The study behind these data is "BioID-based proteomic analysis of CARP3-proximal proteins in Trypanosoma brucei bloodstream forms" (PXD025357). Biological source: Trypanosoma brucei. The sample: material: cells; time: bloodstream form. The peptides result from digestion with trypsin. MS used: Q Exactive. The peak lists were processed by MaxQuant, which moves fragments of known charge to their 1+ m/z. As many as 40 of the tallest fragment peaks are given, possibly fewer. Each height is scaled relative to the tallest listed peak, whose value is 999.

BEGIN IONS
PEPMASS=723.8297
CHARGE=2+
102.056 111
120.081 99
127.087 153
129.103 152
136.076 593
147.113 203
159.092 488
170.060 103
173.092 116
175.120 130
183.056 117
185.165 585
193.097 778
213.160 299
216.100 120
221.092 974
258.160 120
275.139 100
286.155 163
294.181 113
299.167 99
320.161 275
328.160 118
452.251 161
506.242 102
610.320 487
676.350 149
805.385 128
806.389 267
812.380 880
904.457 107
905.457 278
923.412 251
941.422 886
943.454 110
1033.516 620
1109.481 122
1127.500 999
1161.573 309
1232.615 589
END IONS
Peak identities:
ion	m/z
y1	147.113
y2	294.181
y4	452.251
y6	610.320
y8	812.380
y9	941.422
y10	1127.500
b2	221.092
b3	320.161
b4	506.242
y1-H2O	129.103
y9-H2O	923.412
y10-H2O	1109.481
a2	193.097
internal GTG	216.100
internal VW-CO	258.160
internal VW	286.155
imm E	102.056
imm F	120.081
imm Y	136.076
imm W	159.092
Potential peptides:
#1 GYVWESDGTGTFK - 0.99
Modifications: none
Precursor mass error: -1.0 ppm
Bonds covered: 8 of 12
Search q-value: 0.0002
Protein: Heat shock protein, mitochondrial, putative (Tb11.02.0250, Q386P5)
Organism: Trypanosoma brucei
Neutral mass: 1445.645 Da
Order not shown by the fragments: G1-Y2, S6-D7, G8-T9, G10-T11